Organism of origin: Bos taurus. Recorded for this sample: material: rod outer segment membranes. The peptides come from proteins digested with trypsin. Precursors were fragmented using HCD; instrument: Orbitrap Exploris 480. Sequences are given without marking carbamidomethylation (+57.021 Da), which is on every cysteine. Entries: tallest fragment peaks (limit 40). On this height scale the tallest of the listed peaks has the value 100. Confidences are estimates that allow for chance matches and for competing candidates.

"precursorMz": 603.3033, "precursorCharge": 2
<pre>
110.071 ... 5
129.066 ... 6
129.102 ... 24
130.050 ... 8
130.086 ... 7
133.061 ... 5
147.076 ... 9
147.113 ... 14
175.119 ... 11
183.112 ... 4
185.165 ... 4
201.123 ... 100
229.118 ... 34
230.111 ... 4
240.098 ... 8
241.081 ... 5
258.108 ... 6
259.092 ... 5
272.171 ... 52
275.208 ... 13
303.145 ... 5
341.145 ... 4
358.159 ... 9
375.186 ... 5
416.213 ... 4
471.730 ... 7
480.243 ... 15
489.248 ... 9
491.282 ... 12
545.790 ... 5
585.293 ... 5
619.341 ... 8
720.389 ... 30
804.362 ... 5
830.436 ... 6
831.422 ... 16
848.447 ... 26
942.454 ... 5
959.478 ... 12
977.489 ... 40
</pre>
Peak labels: 147.113 -> y1, 275.208 -> y2, 491.282 -> y4, 619.341 -> y5, 720.389 -> y6, 848.447 -> y7, 977.489 -> y8, 489.248 -> y8^2+, 545.790 -> y9^2+, 229.118 -> b2, 358.159 -> b3, 129.102 -> y1-H2O, 130.086 -> y1-NH3, 830.436 -> y7-H2O, 831.422 -> y7-NH3, 416.213 -> y7-NH3^2+, 959.478 -> y8-H2O, 480.243 -> y8-H2O^2+, 201.123 -> a2, 230.111 -> QT internal, 240.098 -> EQ-H2O internal, 258.108 -> EQ internal
Putative IDs:
1) DLEQTQSEKK (prob. 0.99)
Modifications: none
Calculated mass: 1204.5935 Da
Precursor error: -1.2 ppm
Share of listed intensity explained: 73%
Bond coverage: 8 of 9
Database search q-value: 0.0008
From protein: Unconventional myosin-Va (MYO5A, G3MZH3)
Protein positions: 998-1007
Taxon: Bos taurus
Neutral mass: 1204.592 Da